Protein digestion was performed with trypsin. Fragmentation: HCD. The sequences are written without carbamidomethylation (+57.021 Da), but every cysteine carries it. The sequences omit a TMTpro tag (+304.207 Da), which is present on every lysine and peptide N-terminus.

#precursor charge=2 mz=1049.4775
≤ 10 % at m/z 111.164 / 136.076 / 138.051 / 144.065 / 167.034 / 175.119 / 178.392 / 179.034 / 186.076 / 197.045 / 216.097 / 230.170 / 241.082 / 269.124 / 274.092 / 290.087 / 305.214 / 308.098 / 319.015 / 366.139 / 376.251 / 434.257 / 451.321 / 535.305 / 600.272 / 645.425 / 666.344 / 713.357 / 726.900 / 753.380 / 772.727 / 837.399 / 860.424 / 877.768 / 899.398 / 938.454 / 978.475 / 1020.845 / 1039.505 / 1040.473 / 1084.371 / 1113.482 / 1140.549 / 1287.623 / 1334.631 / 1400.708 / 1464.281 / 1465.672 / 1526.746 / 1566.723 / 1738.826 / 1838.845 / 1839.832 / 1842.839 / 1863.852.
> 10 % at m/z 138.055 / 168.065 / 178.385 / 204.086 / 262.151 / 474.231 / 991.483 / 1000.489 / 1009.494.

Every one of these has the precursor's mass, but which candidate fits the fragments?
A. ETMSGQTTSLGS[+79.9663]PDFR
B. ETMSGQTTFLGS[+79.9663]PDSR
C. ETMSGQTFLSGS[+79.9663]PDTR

Answer: B, ETMSGQTTFLGS[+79.9663]PDSR.

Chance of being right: 0.99
Peak assignments: y1 at 175.119, y2 at 262.151, intact tag at 305.214, b1 at 434.257, y4 at 474.231, b2 at 535.305, y6-H3PO4 at 600.272, b3 at 666.344, y7-H3PO4 at 713.357, b4 at 753.380, y8-H3PO4 at 860.424, b6 at 938.454, prec-H3PO4++ at 1000.489, b7 at 1039.505, prec-H2O++ at 1040.473, b8 at 1140.549, b9 at 1287.623, y13-H3PO4 at 1334.631, b10 at 1400.708, y14-H3PO4 at 1465.672, b12-H3PO4 at 1526.746, y15-H3PO4 at 1566.723, b14-H3PO4 at 1738.826